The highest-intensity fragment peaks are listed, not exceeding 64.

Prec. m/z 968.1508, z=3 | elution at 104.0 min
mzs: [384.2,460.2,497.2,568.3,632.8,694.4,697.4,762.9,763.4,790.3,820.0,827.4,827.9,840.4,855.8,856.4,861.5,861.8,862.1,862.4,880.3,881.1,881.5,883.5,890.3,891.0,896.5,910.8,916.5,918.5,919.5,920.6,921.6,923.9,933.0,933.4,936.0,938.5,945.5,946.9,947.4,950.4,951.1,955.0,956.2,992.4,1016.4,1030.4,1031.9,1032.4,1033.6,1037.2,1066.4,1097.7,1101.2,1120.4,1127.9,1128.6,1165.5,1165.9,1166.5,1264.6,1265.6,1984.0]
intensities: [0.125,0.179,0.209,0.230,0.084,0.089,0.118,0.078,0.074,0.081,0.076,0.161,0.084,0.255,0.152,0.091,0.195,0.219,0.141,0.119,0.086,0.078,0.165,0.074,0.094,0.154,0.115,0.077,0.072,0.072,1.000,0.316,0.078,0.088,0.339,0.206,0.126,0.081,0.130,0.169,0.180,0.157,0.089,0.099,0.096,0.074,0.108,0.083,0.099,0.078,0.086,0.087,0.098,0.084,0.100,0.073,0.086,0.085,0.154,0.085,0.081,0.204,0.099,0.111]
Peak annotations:
- 694.4: y3
- 697.4: b9^2
- 762.9: b10^2
- 820.0: y11^2
- 827.4: b11^2
- 840.4: b4
- 855.8: b12^2
- 919.5: y5
- 920.6: y5+i
- 936.0: b13^2
- 992.4: b14^2
- 1031.9: y15^2 or b15-H2O^2
- 1066.4: b6
- 1165.5: b7
- 1264.6: b8
- 1265.6: b8+i
- 1984.0: b14
Match: [+304.2071]-YEGWPEVVEMEGC[+57.0215]IPQK[+304.2071]QD, 0.90
PTMs: a TMTpro tag on the N-terminus, carbamidomethylation on C13 and a TMTpro tag on K17
Elemental formula: C116[13C]14H198N26[15N]4O40S2
Mass error: +4.5 ppm
Share of listed intensity explained: 37%
Order not shown by the fragments: Y1-W4, P5-E6, P15-Q16, K17-D19

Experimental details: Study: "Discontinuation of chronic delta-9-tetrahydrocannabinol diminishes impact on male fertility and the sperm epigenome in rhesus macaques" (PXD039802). Taxonomy: Macaca mulatta. Proteins were digested with trypsin. The peptides were measured on Orbitrap Fusion. Fragment masses are of low resolution, good to about 0.5 m/z.